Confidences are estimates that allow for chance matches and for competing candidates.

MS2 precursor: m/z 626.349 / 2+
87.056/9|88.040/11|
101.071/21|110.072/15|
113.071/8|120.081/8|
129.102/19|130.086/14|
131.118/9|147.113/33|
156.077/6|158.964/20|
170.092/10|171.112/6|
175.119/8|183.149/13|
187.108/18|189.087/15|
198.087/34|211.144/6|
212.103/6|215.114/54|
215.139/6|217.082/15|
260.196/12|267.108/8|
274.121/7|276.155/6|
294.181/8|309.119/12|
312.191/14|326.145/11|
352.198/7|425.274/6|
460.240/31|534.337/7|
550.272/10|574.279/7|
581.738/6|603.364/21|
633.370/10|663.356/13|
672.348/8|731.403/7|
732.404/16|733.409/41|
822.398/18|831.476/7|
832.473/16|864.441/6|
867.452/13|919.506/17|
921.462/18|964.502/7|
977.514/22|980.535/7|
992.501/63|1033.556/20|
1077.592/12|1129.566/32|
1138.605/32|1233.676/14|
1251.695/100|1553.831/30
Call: IGTIEQSLQIK with a sodium ion in place of a proton (+21.982 Da) (unlocalised), highly likely
Matched peaks:
87.056/9 ?|88.040/11 ?|
101.071/21 imm(Q)|110.072/15 ?|
113.071/8 ?|120.081/8 ?|
129.102/19 y1-H2O|130.086/14 y1-NH3|
131.118/9 ?|147.113/33 y1|
156.077/6 ?|158.964/20 ?|
170.092/10 ?|171.112/6 b2|
175.119/8 ?|183.149/13 ?|
187.108/18 ?|189.087/15 ?|
198.087/34 ?|211.144/6 ?|
212.103/6 ?|215.114/54 ?|
215.139/6 ?|217.082/15 ?|
260.196/12 y2|267.108/8 ?|
274.121/7 ?|276.155/6 ?|
294.181/8 ?|309.119/12 ?|
312.191/14 ?|326.145/11 ?|
352.198/7 ?|425.274/6 ?|
460.240/31 ?|534.337/7 ?|
550.272/10 ?|574.279/7 ?|
581.738/6 ?|603.364/21 ?|
633.370/10 ?|663.356/13 ?|
672.348/8 ?|731.403/7 ?|
732.404/16 ?|733.409/41 ?|
822.398/18 ?|831.476/7 ?|
832.473/16 ?|864.441/6 b8|
867.452/13 y7|919.506/17 ?|
921.462/18 ?|964.502/7 a9|
977.514/22 ?|980.535/7 y8|
992.501/63 b9|1033.556/20 ?|
1077.592/12 ?|1129.566/32 ?|
1138.605/32 y10|1233.676/14 ?|
1251.695/100 parent|1553.831/30 ?

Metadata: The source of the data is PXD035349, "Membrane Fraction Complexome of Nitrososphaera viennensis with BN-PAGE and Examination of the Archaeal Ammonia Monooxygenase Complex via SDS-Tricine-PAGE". The sample derives from Nitrososphaera viennensis EN76. The sample: strain: EN76; material: membrane fraction; medium: freshwater medium with ammonium chloride and pyruvate; setting: continuous bioreactor culture; extract: n-dodecyl-beta-D-maltoside solubilised membrane proteins, gel bands. Enzymatic digestion was performed using trypsin. MS used: Q Exactive HF. Fragments with a clear isotope pattern were recalculated as singly charged ions.